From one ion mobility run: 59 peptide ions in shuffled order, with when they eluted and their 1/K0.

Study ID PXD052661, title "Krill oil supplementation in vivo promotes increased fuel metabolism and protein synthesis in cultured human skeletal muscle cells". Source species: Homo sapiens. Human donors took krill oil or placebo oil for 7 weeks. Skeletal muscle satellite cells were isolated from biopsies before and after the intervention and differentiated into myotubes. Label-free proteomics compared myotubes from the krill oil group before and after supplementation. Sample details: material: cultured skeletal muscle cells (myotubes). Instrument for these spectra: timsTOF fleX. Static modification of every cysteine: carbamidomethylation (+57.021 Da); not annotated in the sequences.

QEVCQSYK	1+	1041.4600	7.6	1.271
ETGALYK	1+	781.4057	8.8	1.169
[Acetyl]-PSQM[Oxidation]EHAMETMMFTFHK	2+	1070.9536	40.7	1.166
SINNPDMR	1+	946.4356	9.2	1.271
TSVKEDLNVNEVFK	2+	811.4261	25.9	0.987
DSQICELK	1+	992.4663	13.7	1.275
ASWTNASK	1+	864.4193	7.9	1.205
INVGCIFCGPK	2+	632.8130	31.4	0.880
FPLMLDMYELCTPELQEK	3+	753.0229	55.0	0.896
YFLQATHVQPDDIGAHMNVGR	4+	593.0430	28.6	0.870
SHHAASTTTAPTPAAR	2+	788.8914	2.5	0.949
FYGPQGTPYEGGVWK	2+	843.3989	29.2	0.995
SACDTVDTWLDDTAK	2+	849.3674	32.5	0.987
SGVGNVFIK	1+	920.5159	21.2	1.276
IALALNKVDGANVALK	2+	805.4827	29.4	1.029
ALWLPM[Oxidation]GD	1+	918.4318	37.4	1.274
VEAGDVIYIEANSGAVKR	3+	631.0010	25.5	0.865
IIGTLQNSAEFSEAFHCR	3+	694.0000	30.5	0.892
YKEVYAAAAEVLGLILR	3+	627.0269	58.6	0.877
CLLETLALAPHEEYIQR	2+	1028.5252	37.2	1.153
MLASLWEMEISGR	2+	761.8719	43.6	0.932
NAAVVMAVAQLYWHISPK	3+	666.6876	51.5	0.857
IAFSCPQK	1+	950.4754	14.0	1.274
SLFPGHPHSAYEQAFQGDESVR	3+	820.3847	23.9	0.865
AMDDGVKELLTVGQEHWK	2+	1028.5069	36.8	1.158
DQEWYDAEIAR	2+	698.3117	28.2	0.904
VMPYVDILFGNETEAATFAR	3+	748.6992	55.2	0.922
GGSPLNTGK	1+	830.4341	7.9	1.182
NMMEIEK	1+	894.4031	14.6	1.244
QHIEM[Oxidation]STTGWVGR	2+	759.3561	14.2	0.942
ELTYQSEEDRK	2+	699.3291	8.6	0.887
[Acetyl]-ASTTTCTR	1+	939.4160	7.9	1.245
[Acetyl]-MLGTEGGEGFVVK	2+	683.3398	40.9	0.933
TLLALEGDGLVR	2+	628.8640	35.6	0.873
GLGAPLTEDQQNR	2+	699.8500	17.4	0.897
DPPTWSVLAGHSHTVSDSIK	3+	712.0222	27.1	0.915
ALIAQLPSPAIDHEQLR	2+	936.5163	32.0	1.085
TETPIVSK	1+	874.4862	10.5	1.214
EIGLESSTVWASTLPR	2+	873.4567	40.3	1.085
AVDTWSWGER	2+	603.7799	25.7	0.855
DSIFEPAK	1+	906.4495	19.4	1.266
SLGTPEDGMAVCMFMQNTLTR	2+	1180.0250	48.7	1.159
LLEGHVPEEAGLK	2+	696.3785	20.2	0.945
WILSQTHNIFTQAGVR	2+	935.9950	34.5	1.101
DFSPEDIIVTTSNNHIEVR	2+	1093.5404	39.3	1.137
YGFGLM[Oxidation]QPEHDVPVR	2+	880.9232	24.7	1.056
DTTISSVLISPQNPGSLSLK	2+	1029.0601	43.2	1.101
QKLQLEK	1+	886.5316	8.1	1.247
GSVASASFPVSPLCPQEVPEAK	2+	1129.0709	33.7	1.157
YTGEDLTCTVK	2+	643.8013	17.0	0.879
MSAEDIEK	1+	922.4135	11.7	1.270
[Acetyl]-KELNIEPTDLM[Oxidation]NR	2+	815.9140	33.1	0.983
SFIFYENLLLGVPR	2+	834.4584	56.0	0.996
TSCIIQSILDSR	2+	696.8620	38.6	0.922
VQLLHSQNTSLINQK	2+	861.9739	20.0	1.040
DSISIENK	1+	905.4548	12.0	1.248
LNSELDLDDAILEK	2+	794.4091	36.9	0.979
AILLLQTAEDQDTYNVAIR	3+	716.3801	42.9	0.900
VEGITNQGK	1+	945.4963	8.1	1.270